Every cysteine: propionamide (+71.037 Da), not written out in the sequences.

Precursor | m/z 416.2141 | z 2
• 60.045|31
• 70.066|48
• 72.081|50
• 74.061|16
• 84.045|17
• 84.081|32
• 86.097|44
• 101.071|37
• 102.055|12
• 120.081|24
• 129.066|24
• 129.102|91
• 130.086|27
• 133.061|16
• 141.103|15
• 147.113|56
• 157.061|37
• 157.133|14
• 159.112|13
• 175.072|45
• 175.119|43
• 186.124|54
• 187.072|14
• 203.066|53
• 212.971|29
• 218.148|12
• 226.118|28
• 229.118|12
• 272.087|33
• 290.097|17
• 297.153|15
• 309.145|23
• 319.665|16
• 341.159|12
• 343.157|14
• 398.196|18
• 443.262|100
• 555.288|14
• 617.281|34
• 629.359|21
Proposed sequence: SDSVPQAK 99%
Mods: none
Elemental formula: C34H58N10O14
Error: +0.3 ppm
Cleavages seen: 5 of 7
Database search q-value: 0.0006
Protein: Transport and Golgi organization protein 1 homolog (MIA3, Q0VC16)
Position in protein: 552-559
Identified fragments: {"y1": 147.113, "y2": 218.148, "y4": 443.262, "y6": 629.359, "b2": 203.066, "b3": 290.097, "y1-H2O": 129.102, "y1-NH3": 130.086, "b3-H2O": 272.087, "a1": 60.045, "a2": 175.072, "internal PQ": 226.118, "internal PQA": 297.153, "imm(P)": 70.066, "imm(V)": 72.081, "imm(Q-NH3)": 84.045, "imm(K-NH3)": 84.081, "imm(Q)": 101.071}

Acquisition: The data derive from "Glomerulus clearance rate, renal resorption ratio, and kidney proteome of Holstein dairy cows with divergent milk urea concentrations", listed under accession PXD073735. Sampled organism(s): Bos taurus. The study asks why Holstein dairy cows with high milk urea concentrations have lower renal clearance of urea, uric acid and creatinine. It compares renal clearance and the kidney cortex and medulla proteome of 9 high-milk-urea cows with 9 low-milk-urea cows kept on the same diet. Experimental condition: strain: German Holstein; material: kidney cortex and medulla; medium: total mixed ration, 15% crude protein. Digestion enzyme: trypsin. Measurements were performed with Q Exactive HF as the instrument.